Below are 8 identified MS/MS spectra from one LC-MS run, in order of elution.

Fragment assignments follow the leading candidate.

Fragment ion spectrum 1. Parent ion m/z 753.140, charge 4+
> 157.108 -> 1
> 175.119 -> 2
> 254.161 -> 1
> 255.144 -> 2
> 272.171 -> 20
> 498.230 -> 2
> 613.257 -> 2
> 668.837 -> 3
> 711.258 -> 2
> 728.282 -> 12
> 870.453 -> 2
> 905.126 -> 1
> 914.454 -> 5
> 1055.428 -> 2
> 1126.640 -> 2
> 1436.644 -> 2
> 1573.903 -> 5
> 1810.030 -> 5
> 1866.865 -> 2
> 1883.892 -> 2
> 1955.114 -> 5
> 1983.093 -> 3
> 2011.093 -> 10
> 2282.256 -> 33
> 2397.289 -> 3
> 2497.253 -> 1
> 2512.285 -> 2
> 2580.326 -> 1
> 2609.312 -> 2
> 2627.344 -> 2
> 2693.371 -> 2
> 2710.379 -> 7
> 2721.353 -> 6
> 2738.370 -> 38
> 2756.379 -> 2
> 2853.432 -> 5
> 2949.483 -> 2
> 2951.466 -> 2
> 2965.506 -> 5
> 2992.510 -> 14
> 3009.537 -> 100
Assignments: y1 at 175.119, y2 at 272.171, y10 at 1126.640, y14 at 1573.903, y17 at 1955.114, y20 at 2282.256, y21 at 2397.289, y22 at 2512.285, y23 at 2627.344, y24 at 2756.379, y25 at 2853.432, b2 at 254.161, b4 at 498.230, b5 at 613.257, b6 at 728.282, b9 at 1055.428, b12 at 1436.644, b16 at 1883.892, b23 at 2609.312, b23+++ at 870.453, b24 at 2738.370, y1-H2O at 157.108, y2-NH3 at 255.144, y16-NH3 at 1810.030, b6-NH3 at 711.258, b16-NH3 at 1866.865, b24-NH3 at 2721.353, a24 at 2710.379, prec at 3009.537
Top candidate: RPEDDDPTEQPRPPPRPTTSLLLEPR
ID confidence: very likely, 90%

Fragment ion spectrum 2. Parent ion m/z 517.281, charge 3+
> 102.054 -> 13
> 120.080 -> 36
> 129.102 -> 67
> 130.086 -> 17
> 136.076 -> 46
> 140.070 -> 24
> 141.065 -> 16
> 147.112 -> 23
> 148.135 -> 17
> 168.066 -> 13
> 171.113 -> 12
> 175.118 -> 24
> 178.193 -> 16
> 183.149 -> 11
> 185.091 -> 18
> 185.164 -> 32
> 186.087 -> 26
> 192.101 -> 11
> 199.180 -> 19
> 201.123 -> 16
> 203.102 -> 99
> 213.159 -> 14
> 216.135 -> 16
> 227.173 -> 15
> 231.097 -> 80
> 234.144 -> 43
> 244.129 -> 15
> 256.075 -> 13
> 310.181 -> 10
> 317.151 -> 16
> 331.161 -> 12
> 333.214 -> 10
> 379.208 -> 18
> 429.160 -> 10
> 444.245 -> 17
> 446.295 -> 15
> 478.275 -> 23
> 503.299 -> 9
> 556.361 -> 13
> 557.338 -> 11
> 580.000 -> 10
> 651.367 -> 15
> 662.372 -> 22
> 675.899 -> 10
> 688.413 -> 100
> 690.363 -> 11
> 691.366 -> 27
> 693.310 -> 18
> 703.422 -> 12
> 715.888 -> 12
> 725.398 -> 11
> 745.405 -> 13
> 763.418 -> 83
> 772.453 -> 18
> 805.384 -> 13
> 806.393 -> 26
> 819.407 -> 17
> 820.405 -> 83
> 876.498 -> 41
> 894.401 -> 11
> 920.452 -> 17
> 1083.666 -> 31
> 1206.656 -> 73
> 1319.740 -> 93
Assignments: y1 at 147.112, y2 at 234.144, y3 at 333.214, y4 at 446.295, y6 at 662.372, y7 at 763.418, y8 at 876.498, y11 at 1206.656, y12 at 1319.740, b2 at 231.097, y1-H2O at 129.102, y1-NH3 at 130.086, y2-H2O at 216.135, y7-H2O at 745.405, y12-H2O++ at 651.367, y13-H2O++ at 715.888, a2 at 203.102, int. SDK at 331.161, int. ISDK at 444.245, immonium E at 102.054
Top candidate: TEISDKITSELVSK
ID confidence: near certain, 99%

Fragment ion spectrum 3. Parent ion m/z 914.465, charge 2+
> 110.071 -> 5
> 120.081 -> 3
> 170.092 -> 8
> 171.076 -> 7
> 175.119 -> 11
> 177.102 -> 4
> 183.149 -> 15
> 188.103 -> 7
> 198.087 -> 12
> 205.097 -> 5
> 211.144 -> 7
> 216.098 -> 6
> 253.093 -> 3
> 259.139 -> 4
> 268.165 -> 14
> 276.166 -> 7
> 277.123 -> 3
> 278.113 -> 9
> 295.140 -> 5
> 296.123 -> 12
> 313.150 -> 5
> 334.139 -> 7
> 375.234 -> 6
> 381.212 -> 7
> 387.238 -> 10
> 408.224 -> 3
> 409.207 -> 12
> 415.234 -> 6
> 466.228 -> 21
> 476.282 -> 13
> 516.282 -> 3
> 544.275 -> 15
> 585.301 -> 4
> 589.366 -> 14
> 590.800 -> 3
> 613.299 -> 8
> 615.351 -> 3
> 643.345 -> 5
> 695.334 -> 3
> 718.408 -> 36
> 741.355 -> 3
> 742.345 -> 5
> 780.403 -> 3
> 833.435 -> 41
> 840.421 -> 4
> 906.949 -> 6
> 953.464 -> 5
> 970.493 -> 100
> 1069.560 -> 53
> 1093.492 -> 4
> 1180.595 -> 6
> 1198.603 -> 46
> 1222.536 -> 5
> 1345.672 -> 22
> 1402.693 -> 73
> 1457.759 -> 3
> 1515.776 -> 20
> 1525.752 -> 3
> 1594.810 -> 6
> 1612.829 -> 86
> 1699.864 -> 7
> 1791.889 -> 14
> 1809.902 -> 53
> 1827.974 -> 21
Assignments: y1 at 175.119, y2 at 276.166, y3 at 375.234, y4 at 476.282, y5 at 589.366, y6 at 718.408, y7 at 833.435, y8 at 970.493, y9 at 1069.560, y10 at 1198.603, y11 at 1345.672, y12 at 1402.693, y13 at 1515.776, y14 at 1612.829, y15 at 1699.864, b2 at 216.098, b3 at 313.150, y2-NH3 at 259.139, y8-NH3 at 953.464, y10-H2O at 1180.595, y10-H2O++ at 590.800, y14-H2O at 1594.810, b2-H2O at 198.087, b3-H2O at 295.140, b3-NH3 at 296.123, b4-H2O at 408.224, b4-NH3 at 409.207, b5-NH3 at 466.228, b6-NH3 at 613.299, b7-H2O at 741.355, b7-NH3 at 742.345, b8-H2O at 840.421, b10-NH3 at 1093.492, b11-NH3 at 1222.536, a2 at 188.103, int. GF-CO at 177.102, int. PL-CO at 183.149, int. GF at 205.097, int. PL at 211.144, int. HD at 253.093, int. PLG at 268.165, int. GFE at 334.139, int. PLGF at 415.234, int. PLGFE at 544.275, int. PLGFEV at 643.345, immonium H at 110.071, immonium F at 120.081
Top candidate: QSPLGFEVHDEITVTR
ID confidence: near certain, 99%

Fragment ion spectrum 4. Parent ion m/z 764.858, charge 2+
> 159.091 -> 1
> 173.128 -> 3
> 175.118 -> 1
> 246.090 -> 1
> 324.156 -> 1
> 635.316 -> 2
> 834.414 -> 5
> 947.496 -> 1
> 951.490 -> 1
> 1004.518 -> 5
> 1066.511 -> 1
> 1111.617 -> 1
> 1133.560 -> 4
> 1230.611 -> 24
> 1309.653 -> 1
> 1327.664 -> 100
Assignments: y1 at 175.118, y8 at 951.490, y9 at 1066.511, immonium W at 159.091
Top candidate: EFWDGFEEVSKR
ID confidence: very likely, 90%

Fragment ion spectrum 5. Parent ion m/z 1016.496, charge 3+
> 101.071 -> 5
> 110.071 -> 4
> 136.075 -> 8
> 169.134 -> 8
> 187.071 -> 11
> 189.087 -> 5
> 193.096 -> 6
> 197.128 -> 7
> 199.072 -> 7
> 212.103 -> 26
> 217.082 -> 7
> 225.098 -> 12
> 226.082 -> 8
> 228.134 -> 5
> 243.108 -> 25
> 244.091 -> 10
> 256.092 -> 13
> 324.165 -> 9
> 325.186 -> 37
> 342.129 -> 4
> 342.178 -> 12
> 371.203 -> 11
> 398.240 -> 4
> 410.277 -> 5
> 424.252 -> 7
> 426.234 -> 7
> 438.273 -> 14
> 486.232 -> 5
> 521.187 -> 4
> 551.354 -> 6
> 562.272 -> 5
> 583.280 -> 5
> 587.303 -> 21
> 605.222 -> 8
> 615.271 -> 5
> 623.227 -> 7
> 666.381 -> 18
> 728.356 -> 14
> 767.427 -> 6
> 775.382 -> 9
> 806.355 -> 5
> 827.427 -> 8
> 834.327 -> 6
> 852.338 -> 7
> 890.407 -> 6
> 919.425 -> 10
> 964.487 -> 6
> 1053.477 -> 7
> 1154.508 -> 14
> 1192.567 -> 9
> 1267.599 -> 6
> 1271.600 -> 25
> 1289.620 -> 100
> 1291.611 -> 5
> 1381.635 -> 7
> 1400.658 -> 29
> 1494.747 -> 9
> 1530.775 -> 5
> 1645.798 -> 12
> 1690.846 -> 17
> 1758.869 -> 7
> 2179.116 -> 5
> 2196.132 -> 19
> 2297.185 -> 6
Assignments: y3 at 371.203, y4 at 486.232, y5 at 615.271, y6 at 728.356, y7 at 827.427, y8 at 964.487, y11 at 1192.567, y14 at 1530.775, y15 at 1645.798, y20 at 2196.132, y21 at 2297.185, b2 at 217.082, b6 at 623.227, b8 at 852.338, b12 at 1289.620, b16 at 1758.869, y13-NH3 at 1400.658, y20-NH3 at 2179.116, b2-H2O at 199.072, b3-H2O at 256.092, b6-H2O at 605.222, b8-H2O at 834.327, b12-H2O at 1271.600, a2 at 189.087, int. GE at 187.071, int. PN at 212.103, int. SH at 225.098, int. GEG-H2O at 226.082, int. NI at 228.134, int. GEG at 244.091, int. PNI at 325.186, int. TPNI at 426.234, int. PNII at 438.273, int. PNIIL at 551.354, int. PGGNHV at 562.272, int. PNIILD at 666.381, immonium Q at 101.071, immonium H at 110.071, immonium Y at 136.075
Top candidate: DTGEGYQTPNIILDIQPGGNHVIEDSHK
ID confidence: near certain, 99%

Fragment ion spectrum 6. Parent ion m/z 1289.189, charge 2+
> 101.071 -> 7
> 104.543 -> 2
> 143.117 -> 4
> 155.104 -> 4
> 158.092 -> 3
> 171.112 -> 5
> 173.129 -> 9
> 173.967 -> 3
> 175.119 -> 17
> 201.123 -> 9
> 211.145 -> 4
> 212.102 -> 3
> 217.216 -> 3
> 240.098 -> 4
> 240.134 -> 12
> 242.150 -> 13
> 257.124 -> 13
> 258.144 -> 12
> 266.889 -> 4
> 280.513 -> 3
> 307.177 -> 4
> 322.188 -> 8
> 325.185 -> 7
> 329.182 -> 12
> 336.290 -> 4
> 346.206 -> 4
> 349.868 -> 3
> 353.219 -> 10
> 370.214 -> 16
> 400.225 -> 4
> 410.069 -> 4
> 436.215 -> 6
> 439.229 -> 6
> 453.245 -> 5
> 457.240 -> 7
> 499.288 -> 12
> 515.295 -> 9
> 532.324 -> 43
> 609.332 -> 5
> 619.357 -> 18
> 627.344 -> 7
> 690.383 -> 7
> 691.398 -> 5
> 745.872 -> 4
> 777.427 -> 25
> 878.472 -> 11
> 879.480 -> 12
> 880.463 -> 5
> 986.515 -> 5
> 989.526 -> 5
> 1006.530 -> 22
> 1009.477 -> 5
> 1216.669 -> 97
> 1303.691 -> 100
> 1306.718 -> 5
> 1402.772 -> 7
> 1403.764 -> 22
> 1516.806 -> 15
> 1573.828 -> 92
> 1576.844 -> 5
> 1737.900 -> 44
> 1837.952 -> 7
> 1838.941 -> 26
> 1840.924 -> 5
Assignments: y1 at 175.119, y2 at 322.188, y4 at 532.324, y5 at 619.357, y6 at 690.383, y7 at 777.427, y8 at 878.472, y9 at 1006.530, y11 at 1216.669, y12 at 1303.691, y13 at 1402.772, y14 at 1516.806, y15 at 1573.828, y17 at 1837.952, b2 at 171.112, b3 at 258.144, b5 at 499.288, b6 at 627.344, y1-NH3 at 158.092, y4-NH3 at 515.295, b3-H2O at 240.134, b4-H2O at 353.219, b6-H2O at 609.332, b9-H2O at 986.515, a2 at 143.117, int. SL-CO at 173.129, int. SL at 201.123, int. PI at 211.145, int. LQ at 242.150, int. QQ at 257.124, int. SLQ at 329.182, int. SLQQ at 457.240, immonium Q at 101.071, y8 M+1 at 879.480
Top candidate: AVSLQQLTYGNVSPIQTSASPLFR
ID confidence: near certain, 99%

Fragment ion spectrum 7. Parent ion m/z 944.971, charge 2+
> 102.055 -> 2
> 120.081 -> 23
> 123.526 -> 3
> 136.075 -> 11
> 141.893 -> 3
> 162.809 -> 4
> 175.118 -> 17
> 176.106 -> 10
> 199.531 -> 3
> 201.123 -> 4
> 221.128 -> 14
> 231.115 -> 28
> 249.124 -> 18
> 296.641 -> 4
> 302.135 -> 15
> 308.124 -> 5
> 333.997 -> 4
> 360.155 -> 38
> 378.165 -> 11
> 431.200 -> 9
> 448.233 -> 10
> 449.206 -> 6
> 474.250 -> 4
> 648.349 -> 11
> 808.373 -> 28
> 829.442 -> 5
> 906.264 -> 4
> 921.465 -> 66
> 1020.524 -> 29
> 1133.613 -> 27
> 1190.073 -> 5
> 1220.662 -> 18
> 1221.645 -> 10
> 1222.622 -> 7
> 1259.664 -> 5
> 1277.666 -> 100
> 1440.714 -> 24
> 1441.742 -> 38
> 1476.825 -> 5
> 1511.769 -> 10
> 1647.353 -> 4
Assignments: y1 at 175.118, y3 at 448.233, y5 at 648.349, y6 at 808.373, y7 at 921.465, y8 at 1020.524, y9 at 1133.613, y10 at 1220.662, y11 at 1277.666, y12 at 1440.714, y13 at 1511.769, b2 at 249.124, b3 at 378.165, b4 at 449.206, y11-H2O at 1259.664, b2-H2O at 231.115, b3-H2O at 360.155, a2 at 221.128, int. SL at 201.123, int. TEA at 302.135, int. YGS at 308.124, immonium E at 102.055, immonium F at 120.081, immonium Y at 136.075
Top candidate: FTEAYGSLVLC(cam)SLC(cam)LR
ID confidence: near certain, 99%

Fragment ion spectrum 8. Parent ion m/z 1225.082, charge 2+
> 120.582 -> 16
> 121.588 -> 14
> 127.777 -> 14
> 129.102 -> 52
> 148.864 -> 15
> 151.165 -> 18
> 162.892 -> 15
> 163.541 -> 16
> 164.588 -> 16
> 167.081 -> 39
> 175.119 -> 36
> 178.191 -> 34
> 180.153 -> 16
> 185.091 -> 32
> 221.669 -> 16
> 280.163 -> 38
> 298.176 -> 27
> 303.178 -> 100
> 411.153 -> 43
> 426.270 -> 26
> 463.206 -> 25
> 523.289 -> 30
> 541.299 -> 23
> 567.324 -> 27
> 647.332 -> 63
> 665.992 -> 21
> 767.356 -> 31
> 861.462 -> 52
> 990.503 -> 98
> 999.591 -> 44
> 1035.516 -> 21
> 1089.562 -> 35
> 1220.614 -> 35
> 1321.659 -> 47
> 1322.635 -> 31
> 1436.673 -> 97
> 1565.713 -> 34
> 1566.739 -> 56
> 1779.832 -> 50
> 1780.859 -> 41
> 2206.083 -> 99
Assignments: y1 at 175.119, y2 at 303.178, y3 at 463.206, y5 at 647.332, y7 at 861.462, y8 at 990.503, y9 at 1089.562, y10 at 1220.614, y11 at 1321.659, y12 at 1436.673, y13 at 1565.713, y15 at 1779.832, b4-H2O at 411.153, b7-H2O at 767.356, int. PS-H2O at 167.081, int. PS at 185.091, int. PSL-H2O at 280.163, int. PSL at 298.176, int. PSLK at 426.270, int. PSLKD at 541.299
Top candidate: EDPSLKDVEDTMVETIALC(cam)QR
ID confidence: near certain, 99%

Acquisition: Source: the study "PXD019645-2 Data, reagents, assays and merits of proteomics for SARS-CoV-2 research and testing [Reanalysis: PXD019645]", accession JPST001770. Protein digestion was performed with trypsin. The mass spectrometer used for acquisition was Orbitrap Fusion Lumos.